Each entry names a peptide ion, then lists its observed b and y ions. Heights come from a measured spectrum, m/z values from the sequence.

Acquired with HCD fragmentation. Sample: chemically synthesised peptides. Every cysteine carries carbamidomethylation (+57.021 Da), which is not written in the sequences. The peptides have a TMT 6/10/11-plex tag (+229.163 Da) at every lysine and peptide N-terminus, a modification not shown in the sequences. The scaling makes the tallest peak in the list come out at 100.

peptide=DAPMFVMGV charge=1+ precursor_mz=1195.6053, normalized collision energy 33
306.148: 3 y3+
345.197: 48 b1+
416.234: 69 b2+
513.287: 18 b3+
644.328: 55 b4+
780.378: 5 y7+
791.396: 100 b5+
851.415: 2 y8+
890.464: 70 b6+
1021.505: 24 b7+
1078.526: 11 b8+

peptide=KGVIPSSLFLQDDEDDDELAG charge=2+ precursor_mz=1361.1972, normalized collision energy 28
587.428: 17 b1+
743.518: 23 b3+
750.981: 10 b10++
815.011: 22 b11++
856.602: 100 b4+
872.524: 38 b12++
930.038: 29 b13++
994.559: 18 b14++
1052.072: 32 b15++
1109.586: 38 b16++
1167.099: 51 b17++
1231.621: 80 b18++
1240.803: 16 b8+
1288.163: 86 b19++
1323.681: 71 b20++
1387.871: 15 b9+
1500.955: 12 b10+
1865.792: 8 y17+

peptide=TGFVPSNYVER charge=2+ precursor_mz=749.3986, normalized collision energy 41
175.119: 100 y1+
304.162: 30 y2+
331.218: 20 b1+
388.239: 36 b2+
403.230: 6 y3+
535.308: 96 b3+
566.293: 10 y4+
634.376: 88 b4+
680.336: 5 y5+
767.368: 3 y6+
818.461: 12 b6+
864.421: 38 y7+
932.504: 24 b7+
963.489: 8 y8+
1095.567: 4 b8+
1110.558: 4 y9+
1167.579: 15 y10+

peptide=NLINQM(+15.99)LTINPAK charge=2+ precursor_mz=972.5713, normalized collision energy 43
344.213: 100 b1+
376.276: 49 y1+
447.313: 7 y2+
457.297: 79 b2+
544.366: 71 y3+
570.381: 39 b3+
658.409: 26 y4+
684.424: 26 b4+
771.493: 7 y5+
812.483: 20 b5+
872.540: 6 y6+
959.518: 2 b6+
985.624: 2 y7+

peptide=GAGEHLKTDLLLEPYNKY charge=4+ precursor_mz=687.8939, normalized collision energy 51
182.081: 1 y1+
287.192: 8 b1+
341.180: 58 b5++
358.229: 11 b2+
384.569: 16 b7+++
397.722: 6 b6++
415.250: 24 b3+
418.252: 2 b8+++
456.594: 36 b9+++
494.289: 1 b10+++
539.339: 14 y2+
544.293: 100 b4+
576.351: 5 b7++
626.874: 1 b8++
652.380: 1 y12+++
653.382: 25 y3+
681.352: 24 b5+
684.388: 38 b9++
740.930: 3 b10++
794.436: 6 b6+
816.445: 7 y4+
913.498: 5 y5+

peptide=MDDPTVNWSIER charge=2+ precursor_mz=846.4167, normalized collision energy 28
175.119: 12 y1+
361.211: 7 b1+
417.246: 1 y3+
476.238: 26 b2+
504.278: 3 y4+
591.265: 100 b3+
690.357: 2 y5+
789.365: 2 b5+
804.400: 3 y6+
888.433: 5 b6+
903.468: 1 y7+
1002.476: 4 b7+
1101.569: 77 y9+
1188.556: 3 b8+
1216.596: 14 y10+
1331.623: 5 y11+
1388.672: 2 b10+
1517.714: 7 b11+

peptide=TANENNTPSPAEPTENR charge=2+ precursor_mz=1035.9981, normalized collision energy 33
175.119: 15 y1+
289.162: 31 y2+
331.218: 23 b1+
402.255: 15 b2+
516.298: 15 b3+
616.305: 100 y5+
645.341: 23 b4+
745.348: 8 y6+
759.383: 15 b5+
873.426: 31 b6+
913.437: 31 y8+
974.474: 54 b7+
1097.522: 54 y10+
1158.559: 15 b9+
1198.570: 8 y11+
1426.656: 8 y13+
1455.691: 15 b12+

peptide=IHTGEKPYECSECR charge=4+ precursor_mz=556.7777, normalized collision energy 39
175.119: 29 y1+
240.660: 53 b2++
276.116: 2 y4++
291.184: 27 b3++
319.695: 31 b4++
335.150: 56 y2+
343.254: 90 b1+
356.131: 3 y5++
375.566: 67 b6+++
384.216: 48 b5++
407.917: 19 b7+++
462.271: 12 b8+++
464.192: 17 y3+
480.313: 68 b2+
505.285: 7 b9+++
550.710: 13 y8++
551.224: 62 y4+
562.845: 100 b6++
581.361: 5 b3+
638.382: 6 b4+
692.903: 5 b8++
711.255: 70 y5+
729.339: 20 y9++
757.424: 8 b9++
767.425: 16 b5+
793.861: 6 y10++
822.371: 12 y11++
840.297: 49 y6+
872.895: 6 y12++
1003.361: 26 y7+
1100.414: 29 y8+

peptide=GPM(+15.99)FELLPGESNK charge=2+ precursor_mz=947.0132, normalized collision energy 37
287.192: 20 b1+
376.276: 17 y1+
384.244: 3 b2+
430.737: 1 y6++
490.319: 9 y2+
531.280: 3 b3+
577.351: 21 y3+
678.348: 2 b4+
706.393: 5 y4+
763.415: 6 y5+
807.391: 9 b5+
860.468: 100 y6+
920.475: 11 b6+
973.552: 14 y7+
1033.559: 8 b7+
1086.636: 7 y8+
1215.678: 3 y9+
1362.747: 2 y10+

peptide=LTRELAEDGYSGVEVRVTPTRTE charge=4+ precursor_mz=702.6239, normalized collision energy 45
148.060: 16 y1+
249.108: 15 y2+
300.705: 12 b3++
302.158: 3 y5++
343.254: 15 b1+
365.226: 16 b4++
405.209: 3 y3+
421.768: 7 b5++
444.302: 11 b2+
457.287: 9 b6++
521.808: 34 b7++
529.801: 45 y9++
579.322: 100 b8++
594.323: 4 y10++
603.310: 28 y5+
607.833: 26 b9++
689.364: 8 b10++
704.357: 22 y6+
715.884: 11 y13++
732.880: 11 b11++
761.391: 44 b12++
797.415: 7 y14++
803.426: 25 y7+
810.925: 10 b13++
825.926: 53 y15++
875.446: 12 b14++
883.439: 14 y16++

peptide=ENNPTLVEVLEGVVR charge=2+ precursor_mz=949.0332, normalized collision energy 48
175.119: 100 y1+
274.187: 15 y2+
359.213: 94 b1+
373.256: 3 y3+
430.277: 76 y4+
473.256: 57 b2+
587.299: 71 b3+
672.404: 10 y6+
684.351: 8 b4+
771.472: 17 y7+
785.399: 34 b5+
898.483: 23 b6+
900.515: 5 y8+
997.552: 7 b7+
999.583: 6 y9+
1112.667: 4 y10+
1126.594: 7 b8+
1225.663: 2 b9+
1310.768: 7 y12+

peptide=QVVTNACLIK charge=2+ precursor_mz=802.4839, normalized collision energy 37
358.229: 50 b1+
376.276: 100 y1+
457.297: 36 b2+
489.360: 14 y2+
556.366: 25 b3+
602.444: 8 y3+
657.413: 10 b4+
762.474: 10 y4+
771.456: 12 b5+
833.512: 8 y5+
842.493: 10 b6+
947.555: 7 y6+
1002.524: 13 b7+
1048.602: 13 y7+
1115.608: 7 b8+
1147.671: 8 y8+
1246.739: 6 y9+

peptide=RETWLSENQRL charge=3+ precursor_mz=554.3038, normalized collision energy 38
132.102: 5 y1+
193.639: 12 b1++
258.161: 14 b2++
288.203: 5 y2+
308.684: 18 b3++
373.693: 2 y6++
386.271: 2 b1+
401.724: 21 b4++
416.262: 7 y3+
458.266: 32 b5++
501.782: 24 b6++
515.314: 3 b2+
523.275: 2 y8++
530.305: 34 y4+
566.303: 38 b7++
616.362: 5 b3+
623.325: 31 b8++
659.347: 21 y5+
687.354: 18 b9++
746.379: 100 y6+
802.441: 10 b4+
859.463: 24 y7+
915.525: 3 b5+
1045.542: 6 y8+
1131.600: 2 b7+
1146.590: 5 y9+
1245.642: 2 b8+
1275.633: 2 y10+

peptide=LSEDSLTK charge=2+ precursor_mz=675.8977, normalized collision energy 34
343.254: 10 b1+
376.276: 100 y1+
430.286: 26 b2+
477.323: 26 y2+
559.329: 27 b3+
590.407: 8 y3+
674.356: 76 b4+
677.440: 66 y4+
761.388: 26 b5+
792.466: 19 y5+
874.472: 18 b6+
921.509: 15 y6+
975.520: 15 b7+